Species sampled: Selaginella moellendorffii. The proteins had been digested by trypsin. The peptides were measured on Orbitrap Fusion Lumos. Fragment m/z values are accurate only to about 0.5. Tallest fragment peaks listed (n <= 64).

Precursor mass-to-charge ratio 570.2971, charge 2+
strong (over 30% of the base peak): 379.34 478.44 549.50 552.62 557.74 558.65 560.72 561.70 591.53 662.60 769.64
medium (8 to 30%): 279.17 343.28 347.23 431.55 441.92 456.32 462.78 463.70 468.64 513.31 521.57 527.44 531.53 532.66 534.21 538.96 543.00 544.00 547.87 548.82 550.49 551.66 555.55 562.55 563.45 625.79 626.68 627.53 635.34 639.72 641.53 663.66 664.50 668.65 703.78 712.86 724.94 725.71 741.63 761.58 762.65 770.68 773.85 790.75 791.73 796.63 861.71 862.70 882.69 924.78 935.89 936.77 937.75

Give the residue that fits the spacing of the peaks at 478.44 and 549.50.
Delta = 71.06; match: alanine (A) (residue mass 71.04).

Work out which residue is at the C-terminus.
Arginine, symbol R.

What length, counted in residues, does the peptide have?
10 residues.

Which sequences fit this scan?
YDAQIAVFGR 99%

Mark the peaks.
279.17 [b2], 379.34 [y3], 431.55 [y8 2+], 478.44 [y4], 549.50 [y5], 550.49 [y5 isotope], 561.70 [p-H2O 2+], 591.53 [b5], 662.60 [y6], 663.66 [y6 isotope], 761.58 [b7], 790.75 [y7], 861.71 [y8], 862.70 [y8 isotope]

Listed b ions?
b2, b5 and b7.

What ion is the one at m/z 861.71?
m/z 861.71 represents y8, namely the last 8 residues (AQIAVFGR), charge 1+.

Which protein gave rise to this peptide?
E1 ubiquitin-activating enzyme (SELMODRAFT_161306, D8T5S9), residues 456 to 465 (other genes whose proteins hold it: 1).